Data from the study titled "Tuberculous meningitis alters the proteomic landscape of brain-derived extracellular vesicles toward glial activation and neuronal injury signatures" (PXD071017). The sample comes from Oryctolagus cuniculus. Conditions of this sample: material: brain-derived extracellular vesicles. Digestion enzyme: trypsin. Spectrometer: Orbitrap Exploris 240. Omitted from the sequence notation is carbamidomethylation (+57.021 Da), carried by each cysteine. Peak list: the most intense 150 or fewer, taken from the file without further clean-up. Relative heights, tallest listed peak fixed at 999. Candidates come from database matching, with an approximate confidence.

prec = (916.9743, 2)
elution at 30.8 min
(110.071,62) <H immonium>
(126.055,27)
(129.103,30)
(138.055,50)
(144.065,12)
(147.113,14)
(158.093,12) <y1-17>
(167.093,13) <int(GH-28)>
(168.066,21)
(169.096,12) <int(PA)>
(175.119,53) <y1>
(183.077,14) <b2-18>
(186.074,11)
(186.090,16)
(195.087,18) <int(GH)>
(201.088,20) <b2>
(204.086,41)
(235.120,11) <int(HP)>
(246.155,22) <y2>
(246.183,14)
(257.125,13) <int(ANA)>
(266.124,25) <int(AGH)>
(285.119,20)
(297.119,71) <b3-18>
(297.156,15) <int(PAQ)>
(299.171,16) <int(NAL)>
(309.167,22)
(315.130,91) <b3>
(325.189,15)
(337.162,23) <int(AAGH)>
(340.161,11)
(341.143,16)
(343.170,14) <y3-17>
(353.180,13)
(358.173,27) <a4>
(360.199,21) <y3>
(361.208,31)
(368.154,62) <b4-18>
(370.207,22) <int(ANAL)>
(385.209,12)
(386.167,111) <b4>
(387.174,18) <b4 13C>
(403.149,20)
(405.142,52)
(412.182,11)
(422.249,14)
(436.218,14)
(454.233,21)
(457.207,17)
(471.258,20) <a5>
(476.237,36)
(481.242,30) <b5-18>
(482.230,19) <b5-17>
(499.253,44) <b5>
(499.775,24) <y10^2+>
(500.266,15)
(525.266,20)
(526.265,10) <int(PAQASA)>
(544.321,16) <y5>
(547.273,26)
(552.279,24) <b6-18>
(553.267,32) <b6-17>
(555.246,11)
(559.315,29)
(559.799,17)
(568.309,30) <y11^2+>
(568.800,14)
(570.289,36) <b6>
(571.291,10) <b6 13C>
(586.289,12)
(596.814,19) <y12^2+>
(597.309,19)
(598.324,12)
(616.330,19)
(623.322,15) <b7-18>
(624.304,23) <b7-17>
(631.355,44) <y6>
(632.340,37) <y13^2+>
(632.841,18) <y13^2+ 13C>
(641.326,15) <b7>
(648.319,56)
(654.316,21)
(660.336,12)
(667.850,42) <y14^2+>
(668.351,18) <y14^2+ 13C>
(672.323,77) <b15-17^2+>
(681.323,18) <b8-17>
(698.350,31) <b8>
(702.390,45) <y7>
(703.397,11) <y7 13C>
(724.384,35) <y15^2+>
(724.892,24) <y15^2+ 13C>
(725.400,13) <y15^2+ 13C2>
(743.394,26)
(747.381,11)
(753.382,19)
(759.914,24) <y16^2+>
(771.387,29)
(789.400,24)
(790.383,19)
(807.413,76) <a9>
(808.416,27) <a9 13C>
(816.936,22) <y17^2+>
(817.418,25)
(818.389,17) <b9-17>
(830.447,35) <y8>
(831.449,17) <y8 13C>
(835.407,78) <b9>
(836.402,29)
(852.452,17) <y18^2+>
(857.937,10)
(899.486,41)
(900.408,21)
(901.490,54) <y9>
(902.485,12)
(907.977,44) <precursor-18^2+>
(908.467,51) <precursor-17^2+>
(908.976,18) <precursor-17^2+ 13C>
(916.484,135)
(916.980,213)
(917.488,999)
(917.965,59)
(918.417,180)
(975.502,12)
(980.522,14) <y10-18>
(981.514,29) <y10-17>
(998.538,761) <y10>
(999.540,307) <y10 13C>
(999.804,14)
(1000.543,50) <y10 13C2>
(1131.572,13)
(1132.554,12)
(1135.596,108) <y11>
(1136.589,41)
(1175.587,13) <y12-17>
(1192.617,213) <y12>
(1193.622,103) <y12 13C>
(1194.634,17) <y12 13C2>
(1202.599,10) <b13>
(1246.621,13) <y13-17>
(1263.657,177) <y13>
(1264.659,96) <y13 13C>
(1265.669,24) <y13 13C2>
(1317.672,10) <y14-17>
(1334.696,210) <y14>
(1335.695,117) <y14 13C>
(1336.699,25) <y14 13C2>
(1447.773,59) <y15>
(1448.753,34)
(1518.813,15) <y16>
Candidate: EANALAAGHPAQASAINAR
Confidence in the match: 99%
PTMs: none; Precursor error: +2.8 ppm; Share of listed intensity explained: 61%; Observed mass: 1831.934 Da; Order not shown by the fragments: A15-I16